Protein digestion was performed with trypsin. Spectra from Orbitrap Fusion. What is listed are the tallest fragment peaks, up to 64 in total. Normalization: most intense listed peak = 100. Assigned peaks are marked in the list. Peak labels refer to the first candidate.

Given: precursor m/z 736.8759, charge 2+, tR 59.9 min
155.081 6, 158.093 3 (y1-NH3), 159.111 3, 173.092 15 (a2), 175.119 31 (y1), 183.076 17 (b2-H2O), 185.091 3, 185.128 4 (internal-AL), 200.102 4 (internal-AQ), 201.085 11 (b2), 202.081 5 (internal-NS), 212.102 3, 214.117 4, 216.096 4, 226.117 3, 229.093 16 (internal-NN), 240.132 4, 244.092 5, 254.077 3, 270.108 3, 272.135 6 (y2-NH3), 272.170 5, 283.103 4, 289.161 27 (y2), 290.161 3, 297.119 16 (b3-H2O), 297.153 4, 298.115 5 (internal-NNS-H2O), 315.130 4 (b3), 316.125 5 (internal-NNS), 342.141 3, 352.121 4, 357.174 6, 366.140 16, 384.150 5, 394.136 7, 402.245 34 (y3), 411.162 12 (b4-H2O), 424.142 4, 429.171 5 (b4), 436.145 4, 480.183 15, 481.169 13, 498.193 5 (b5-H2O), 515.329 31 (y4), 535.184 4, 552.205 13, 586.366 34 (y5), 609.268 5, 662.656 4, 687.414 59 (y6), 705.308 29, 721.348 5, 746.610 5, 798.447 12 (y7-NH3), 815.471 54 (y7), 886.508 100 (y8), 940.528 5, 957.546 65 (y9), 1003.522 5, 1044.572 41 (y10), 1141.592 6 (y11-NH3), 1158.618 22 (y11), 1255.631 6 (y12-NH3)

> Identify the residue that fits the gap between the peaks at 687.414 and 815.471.
Taking the difference yields 128.057, in agreement with glutamine (Q), residue mass 128.059.

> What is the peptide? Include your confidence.
EANNSAAQTALLNR
Chance of being right: 99%

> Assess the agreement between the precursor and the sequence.
The calculated m/z equals 736.8762; accordingly, the error equals -0.5 ppm.

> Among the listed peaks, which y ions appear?
y1, y2, y3, y4, y5, y6, y7, y8, y9, y10 and y11.

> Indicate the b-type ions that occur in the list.
b2, b3 and b4.

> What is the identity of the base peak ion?
The peak at m/z 886.508 is assigned to y8, which represents the last 8 residues (AQTALLNR), charge 1+.